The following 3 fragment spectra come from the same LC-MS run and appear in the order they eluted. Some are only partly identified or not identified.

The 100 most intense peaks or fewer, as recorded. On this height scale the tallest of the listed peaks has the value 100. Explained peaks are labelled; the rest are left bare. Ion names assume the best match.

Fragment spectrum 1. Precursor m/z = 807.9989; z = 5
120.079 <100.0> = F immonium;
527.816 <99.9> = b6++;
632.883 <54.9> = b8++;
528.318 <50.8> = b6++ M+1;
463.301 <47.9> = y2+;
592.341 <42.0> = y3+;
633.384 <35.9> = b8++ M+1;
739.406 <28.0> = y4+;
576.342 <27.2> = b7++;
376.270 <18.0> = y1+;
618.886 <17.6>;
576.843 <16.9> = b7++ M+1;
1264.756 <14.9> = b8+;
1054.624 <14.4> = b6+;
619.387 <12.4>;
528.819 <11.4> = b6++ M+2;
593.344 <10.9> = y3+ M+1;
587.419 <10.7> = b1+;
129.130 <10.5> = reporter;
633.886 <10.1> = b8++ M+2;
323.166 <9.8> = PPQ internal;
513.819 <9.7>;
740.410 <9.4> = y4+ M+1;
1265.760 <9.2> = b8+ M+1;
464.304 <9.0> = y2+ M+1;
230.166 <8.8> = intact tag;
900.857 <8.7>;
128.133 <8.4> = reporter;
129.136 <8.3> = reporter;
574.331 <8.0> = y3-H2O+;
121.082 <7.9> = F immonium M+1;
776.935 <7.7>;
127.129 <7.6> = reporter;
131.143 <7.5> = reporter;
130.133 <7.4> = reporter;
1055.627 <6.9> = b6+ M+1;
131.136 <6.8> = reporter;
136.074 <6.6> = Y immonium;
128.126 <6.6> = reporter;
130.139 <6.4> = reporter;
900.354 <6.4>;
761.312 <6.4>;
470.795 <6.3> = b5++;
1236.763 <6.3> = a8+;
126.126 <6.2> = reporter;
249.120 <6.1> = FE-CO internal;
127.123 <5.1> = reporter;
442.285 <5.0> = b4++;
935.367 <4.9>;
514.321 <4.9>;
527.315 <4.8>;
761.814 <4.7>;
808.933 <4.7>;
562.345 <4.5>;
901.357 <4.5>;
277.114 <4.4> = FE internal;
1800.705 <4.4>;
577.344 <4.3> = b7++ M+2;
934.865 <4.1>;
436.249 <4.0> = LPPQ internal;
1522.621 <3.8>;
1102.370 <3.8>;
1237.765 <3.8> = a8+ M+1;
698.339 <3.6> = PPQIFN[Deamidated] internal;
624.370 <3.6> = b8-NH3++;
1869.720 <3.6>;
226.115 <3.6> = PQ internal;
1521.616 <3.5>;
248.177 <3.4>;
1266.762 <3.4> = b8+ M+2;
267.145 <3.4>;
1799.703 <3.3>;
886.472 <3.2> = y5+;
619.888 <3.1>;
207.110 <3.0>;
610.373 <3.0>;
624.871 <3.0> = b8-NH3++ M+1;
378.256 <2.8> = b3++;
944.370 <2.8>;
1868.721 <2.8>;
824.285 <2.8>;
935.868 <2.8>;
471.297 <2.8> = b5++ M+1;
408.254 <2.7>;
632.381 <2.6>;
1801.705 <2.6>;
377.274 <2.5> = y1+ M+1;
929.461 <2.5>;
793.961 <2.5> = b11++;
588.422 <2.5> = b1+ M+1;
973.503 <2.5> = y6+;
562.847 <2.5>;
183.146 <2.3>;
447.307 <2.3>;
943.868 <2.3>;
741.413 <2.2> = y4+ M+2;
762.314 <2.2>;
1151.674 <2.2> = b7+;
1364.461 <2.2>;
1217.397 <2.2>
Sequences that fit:
* [TMT6plex]-K[TMT6plex]PAQGNPLPPQIFN[Deamidated]GDRYC[Carbamidomethyl]GDYDSFFESK[TMT6plex]	0.80
* [TMT6plex]-K[TMT6plex]PAQGNPLPPQIFNGDRYC[Carbamidomethyl]GDYDSFFESK[TMT6plex] selected as M+1	0.10
Either deamidation, or the instrument picked a heavier isotope.

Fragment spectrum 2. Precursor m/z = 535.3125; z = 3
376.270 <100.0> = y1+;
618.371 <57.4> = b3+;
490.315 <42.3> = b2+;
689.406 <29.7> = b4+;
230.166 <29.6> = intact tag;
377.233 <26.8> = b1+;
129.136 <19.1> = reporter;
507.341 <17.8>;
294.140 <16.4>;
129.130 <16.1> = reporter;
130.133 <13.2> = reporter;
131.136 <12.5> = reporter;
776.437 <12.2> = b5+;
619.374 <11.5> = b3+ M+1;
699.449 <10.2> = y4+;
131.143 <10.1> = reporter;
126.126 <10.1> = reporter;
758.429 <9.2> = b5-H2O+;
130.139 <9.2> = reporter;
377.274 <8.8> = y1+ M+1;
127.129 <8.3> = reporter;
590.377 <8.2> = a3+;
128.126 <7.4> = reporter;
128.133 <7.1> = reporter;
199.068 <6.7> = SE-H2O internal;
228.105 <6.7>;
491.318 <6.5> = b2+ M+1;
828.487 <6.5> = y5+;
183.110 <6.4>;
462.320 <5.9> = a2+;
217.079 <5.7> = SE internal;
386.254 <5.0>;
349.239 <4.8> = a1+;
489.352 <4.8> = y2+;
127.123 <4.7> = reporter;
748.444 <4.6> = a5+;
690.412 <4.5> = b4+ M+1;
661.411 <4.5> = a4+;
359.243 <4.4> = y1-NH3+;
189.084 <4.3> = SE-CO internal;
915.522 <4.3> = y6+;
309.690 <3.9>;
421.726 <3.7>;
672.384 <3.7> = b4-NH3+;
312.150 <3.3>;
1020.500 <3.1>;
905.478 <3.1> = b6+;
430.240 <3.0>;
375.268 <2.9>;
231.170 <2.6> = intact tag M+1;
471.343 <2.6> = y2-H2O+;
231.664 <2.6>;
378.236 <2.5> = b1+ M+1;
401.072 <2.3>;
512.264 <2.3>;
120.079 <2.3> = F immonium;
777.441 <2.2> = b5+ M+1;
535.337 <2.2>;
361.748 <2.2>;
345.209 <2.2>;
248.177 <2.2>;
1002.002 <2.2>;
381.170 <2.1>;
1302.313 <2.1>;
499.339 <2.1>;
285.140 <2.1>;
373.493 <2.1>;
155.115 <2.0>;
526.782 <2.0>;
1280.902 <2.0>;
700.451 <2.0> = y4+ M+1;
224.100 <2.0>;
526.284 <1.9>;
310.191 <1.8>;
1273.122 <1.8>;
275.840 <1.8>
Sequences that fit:
* [TMT6plex]-FLQASED[Dehydrated]LLK[TMT6plex]	0.70

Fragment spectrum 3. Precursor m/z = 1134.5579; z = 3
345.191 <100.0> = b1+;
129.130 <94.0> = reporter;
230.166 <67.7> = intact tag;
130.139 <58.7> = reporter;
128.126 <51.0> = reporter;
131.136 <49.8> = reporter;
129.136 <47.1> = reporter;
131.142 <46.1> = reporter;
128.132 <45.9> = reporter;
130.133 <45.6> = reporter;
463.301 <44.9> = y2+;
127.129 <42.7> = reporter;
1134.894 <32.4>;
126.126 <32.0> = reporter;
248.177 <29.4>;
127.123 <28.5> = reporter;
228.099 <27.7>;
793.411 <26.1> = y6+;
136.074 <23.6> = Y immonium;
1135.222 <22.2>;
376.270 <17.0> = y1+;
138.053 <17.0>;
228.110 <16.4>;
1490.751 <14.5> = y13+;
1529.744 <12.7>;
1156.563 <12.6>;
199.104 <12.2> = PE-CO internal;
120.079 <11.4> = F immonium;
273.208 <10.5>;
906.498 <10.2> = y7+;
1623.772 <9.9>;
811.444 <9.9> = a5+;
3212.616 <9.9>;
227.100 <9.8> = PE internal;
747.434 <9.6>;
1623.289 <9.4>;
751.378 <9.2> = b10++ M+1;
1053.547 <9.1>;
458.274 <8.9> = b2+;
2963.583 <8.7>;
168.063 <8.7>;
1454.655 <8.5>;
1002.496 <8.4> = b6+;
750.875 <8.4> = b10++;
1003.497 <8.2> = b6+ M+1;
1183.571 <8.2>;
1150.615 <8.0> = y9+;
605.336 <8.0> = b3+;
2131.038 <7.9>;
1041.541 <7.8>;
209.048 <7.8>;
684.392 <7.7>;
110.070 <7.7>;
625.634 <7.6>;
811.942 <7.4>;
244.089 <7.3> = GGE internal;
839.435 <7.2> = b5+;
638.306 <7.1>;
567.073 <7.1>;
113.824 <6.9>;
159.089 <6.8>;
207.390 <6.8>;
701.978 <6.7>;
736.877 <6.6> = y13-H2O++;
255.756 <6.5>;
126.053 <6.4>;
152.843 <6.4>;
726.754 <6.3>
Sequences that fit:
* [TMT6plex]-N[Deamidated]IFSFYLNRDPEGQPGGELMLGGTDSK[TMT6plex]	0.90

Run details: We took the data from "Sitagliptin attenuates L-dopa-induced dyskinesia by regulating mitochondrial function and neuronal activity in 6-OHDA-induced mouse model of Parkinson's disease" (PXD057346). Taxon: Mus musculus. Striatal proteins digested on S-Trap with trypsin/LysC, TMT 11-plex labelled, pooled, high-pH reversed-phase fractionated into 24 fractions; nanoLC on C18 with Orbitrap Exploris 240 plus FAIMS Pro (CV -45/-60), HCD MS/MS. Sample conditions: run type: fraction series; material: striatum; mixed conditions: vehicle + L-dopa and sitagliptin + L-dopa; fraction: fraction 07. Protease for the digest: trypsin. Instrument: Orbitrap Exploris 240; fragmentation: HCD.